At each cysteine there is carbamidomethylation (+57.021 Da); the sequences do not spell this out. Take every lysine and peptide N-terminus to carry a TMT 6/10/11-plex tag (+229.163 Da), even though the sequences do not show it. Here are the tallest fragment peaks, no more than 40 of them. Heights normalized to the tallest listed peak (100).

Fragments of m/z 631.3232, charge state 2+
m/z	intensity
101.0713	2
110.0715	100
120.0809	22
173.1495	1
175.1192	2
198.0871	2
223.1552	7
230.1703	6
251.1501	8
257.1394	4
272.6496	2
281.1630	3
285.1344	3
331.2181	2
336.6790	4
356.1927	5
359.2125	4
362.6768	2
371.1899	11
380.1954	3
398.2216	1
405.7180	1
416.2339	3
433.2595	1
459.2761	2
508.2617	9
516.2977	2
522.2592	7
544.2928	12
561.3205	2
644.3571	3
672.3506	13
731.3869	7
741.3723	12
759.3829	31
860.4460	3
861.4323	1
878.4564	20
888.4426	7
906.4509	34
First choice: EGQQSFHLS (confident)
Mods: only the fixed ones; Chemical formula: C52[13C]4H85N14[15N]O18; Precursor mass error: +1.3 ppm; Protein match: E3 ubiquitin-protein ligase TRIP12 (Trip12, F1LP64); Organism: Rattus norvegicus; Observed mass: 1260.632 Da; Order not shown by the fragments: L8-S9
Ion assignments: 101.07 (imm. Q), 110.07 (imm. H), 120.08 (imm. F), 223.16 (internal HL-CO), 230.17 (tag ion), 251.15 (internal HL), 257.14 (internal FH-CO), 285.13 (internal FH), 331.22 (a1), 356.19 (y3), 359.21 (b1), 398.22 (b2-H2O), 416.23 (b2), 516.30 (a3), 522.26 (b7²⁺), 544.29 (b3), 644.36 (a4), 672.35 (b4), 731.39 (a5), 741.37 (b5-H2O), 759.38 (b5), 878.46 (a6), 888.44 (b6-H2O), 906.45 (b6)

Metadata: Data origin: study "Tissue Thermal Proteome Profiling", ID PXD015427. In terms of species, the sample is from Rattus norvegicus. For digestion, trypsin was used. The instrument was Q Exactive, and the fragmentation method was HCD.